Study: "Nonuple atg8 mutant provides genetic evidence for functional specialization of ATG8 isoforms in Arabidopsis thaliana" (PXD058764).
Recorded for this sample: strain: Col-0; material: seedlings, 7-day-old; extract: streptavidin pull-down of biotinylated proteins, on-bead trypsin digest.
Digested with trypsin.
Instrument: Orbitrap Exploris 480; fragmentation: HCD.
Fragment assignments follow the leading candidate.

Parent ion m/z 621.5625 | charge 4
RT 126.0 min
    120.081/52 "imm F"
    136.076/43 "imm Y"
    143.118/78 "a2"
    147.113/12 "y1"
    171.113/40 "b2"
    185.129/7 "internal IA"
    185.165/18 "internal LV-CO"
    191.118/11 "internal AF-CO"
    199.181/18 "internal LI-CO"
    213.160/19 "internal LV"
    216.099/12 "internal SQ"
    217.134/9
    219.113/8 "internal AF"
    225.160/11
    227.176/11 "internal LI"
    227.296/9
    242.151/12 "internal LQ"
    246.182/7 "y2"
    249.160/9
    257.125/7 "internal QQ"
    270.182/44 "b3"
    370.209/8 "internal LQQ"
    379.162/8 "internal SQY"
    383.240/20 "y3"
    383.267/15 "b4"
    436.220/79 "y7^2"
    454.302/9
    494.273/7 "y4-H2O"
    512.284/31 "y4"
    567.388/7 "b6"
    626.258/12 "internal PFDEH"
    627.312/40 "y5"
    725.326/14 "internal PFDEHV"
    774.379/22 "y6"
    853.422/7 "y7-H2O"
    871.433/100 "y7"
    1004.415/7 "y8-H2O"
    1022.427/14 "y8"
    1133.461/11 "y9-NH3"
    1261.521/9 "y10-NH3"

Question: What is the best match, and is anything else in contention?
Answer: GLVLIAFSQYLQQC[+47.9847]PFDEHVK [strong]

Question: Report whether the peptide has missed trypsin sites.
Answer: None present.